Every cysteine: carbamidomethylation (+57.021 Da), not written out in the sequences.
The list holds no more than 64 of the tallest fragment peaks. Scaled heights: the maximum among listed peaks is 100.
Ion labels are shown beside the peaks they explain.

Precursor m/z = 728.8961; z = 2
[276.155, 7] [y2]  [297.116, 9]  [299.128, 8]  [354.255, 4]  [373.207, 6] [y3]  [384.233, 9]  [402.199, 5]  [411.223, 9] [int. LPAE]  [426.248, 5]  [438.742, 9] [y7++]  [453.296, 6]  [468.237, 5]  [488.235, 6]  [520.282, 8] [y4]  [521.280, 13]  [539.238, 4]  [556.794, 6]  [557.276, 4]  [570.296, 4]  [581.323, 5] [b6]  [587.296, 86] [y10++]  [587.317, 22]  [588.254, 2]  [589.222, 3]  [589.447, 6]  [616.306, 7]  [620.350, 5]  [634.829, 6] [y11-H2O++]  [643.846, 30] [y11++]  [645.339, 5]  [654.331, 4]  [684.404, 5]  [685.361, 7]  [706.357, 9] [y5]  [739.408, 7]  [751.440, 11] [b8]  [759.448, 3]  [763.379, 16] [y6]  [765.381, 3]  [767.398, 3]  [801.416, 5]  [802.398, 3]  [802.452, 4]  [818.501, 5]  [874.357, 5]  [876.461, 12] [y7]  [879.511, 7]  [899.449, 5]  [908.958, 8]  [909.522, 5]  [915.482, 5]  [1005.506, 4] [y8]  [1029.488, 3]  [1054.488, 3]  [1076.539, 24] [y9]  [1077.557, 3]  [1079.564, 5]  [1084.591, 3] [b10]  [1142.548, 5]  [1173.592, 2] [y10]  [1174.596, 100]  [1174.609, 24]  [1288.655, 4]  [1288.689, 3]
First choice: GILPAELGWFPEK
Posterior probability: 0.99
Modified residues: none | Matched intensity: 40%

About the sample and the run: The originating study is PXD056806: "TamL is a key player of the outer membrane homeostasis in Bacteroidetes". Sample origin: Flavobacterium johnsoniae. The sample: medium: CYE medium. Proteolytic enzyme: trypsin. These spectra were measured on timsTOF Pro.